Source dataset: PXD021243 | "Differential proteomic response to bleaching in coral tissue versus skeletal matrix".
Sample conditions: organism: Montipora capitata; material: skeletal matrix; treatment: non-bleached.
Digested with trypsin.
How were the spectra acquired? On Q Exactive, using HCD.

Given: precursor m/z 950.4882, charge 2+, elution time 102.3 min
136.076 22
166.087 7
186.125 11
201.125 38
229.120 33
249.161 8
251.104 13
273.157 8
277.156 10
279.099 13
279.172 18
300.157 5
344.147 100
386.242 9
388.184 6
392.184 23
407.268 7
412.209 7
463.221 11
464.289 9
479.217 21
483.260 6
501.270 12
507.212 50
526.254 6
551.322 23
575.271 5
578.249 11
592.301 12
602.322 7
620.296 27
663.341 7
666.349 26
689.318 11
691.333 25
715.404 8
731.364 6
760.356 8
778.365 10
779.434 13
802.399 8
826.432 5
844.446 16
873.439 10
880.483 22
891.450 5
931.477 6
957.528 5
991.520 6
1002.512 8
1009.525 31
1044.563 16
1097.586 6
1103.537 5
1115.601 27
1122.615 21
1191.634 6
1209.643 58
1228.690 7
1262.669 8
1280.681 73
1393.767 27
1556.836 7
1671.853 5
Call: DLDYLASLETLDSGKLF [secure]
Molecular formula: C86H134N18O30
Mass error: +5.5 ppm
Residues the ladder does not order: D1-L2
What each peak is: 136.076: imm(Y), 166.087: y1+, 186.125: int(GK), 201.125: a2+, 229.120: b2+, 249.161: int(YL-CO), 251.104: int(DY-CO), 273.157: int(SGK), 277.156: int(YL), 279.099: int(DY), 279.172: y2+, 344.147: b3+, 386.242: int(SGKL), 388.184: int(DSGK), 392.184: int(LDY), 407.268: y3+, 463.221: int(DYLA), 464.289: y4+, 479.217: a4+, 507.212: b4+, 551.322: y5+, 592.301: a5+, 620.296: b5+, 663.341: a6+, 666.349: y6+, 691.333: b6+, 760.356: b7-H2O+, 778.365: b7+, 779.434: y7+, 802.399: b15-H2O++, 873.439: b8-H2O+, 880.483: y8+, 891.450: b8+, 991.520: y9-H2O+, 1009.525: y9+, 1103.537: b10-H2O+, 1122.615: y10+, 1191.634: y11-H2O+, 1209.643: y11+, 1262.669: y12-H2O+, 1280.681: y12+, 1393.767: y13+, 1556.836: y14+, 1671.853: y15+